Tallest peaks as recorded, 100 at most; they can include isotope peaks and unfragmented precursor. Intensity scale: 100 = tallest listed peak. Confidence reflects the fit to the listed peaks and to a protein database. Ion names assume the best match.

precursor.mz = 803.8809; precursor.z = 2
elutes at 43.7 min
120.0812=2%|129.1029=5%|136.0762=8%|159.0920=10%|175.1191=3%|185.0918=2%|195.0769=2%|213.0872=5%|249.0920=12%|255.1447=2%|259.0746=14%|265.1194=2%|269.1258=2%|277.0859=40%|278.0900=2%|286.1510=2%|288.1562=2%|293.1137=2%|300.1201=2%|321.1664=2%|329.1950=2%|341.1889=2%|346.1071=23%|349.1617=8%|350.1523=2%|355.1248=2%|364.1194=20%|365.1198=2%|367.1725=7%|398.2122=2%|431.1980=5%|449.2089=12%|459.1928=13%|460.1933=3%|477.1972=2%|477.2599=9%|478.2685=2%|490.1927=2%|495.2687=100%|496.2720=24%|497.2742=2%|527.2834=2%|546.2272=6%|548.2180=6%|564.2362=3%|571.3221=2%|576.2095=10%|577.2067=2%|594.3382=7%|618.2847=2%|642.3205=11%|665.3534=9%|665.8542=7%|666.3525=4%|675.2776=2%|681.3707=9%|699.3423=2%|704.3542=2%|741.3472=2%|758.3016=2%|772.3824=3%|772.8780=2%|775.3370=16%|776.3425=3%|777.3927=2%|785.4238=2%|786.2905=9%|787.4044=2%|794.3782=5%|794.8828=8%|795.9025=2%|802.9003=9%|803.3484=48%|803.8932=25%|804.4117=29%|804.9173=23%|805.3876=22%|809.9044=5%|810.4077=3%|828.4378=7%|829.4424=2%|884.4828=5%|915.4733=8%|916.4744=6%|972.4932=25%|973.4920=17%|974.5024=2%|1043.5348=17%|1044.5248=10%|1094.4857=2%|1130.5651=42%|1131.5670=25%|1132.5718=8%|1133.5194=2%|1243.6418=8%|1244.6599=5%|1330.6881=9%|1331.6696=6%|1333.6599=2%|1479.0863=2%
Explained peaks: 341.19 y3 +GHK, 398.21 y4 +G, 495.27 y5 +P, 594.34 y6 +V, 681.37 y7 +S, 828.44 y8 +F, 915.47 y9 +S, 972.49 y10 +G, 1043.53 y11 +A, 1130.57 y12 +S, 1243.64 y13 +I, 1330.69 y14 +S, 277.09 b2 +M(+15.99)E, 364.12 b3 +S, 477.20 b4 +I, 564.24 b5 +S, 129.10 y1-H2O, 213.09 b2-CH4SO, 259.07 b2-H2O, 300.12 b3-CH4SO, 346.11 b3-H2O, 459.19 b4-H2O, 546.23 b5-H2O, 1094.49 b11-H2O, 249.09 a2, 449.21 a4, 794.88 parent-H2O^2, 288.16 int(SIS), 349.16 int(PGGH), 120.08 Imm-F, 278.09 b2 M+1, 365.12 b3 M+1, 460.19 b4-H2O M+1, 496.27 y5 M+1, 497.27 y5 M+2, 829.44 y8 M+1, 916.47 y9 M+1, 973.49 y10 M+1, 974.50 y10 M+2, 1131.57 y12 M+1, 1132.57 y12 M+2
Best match: M(+15.99)ESISAGSFSVPGGHK
Confidence in the match: very high
PTMs: oxidation on M1 | Chemical formula: C68H107N19O24S | Monoisotopic mass: 1605.7457 Da | Bonds covered: 12 of 15 | Measured neutral mass: 1605.747 Da

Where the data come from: The material is from Homo sapiens. Spectra were acquired by HCD fragmentation.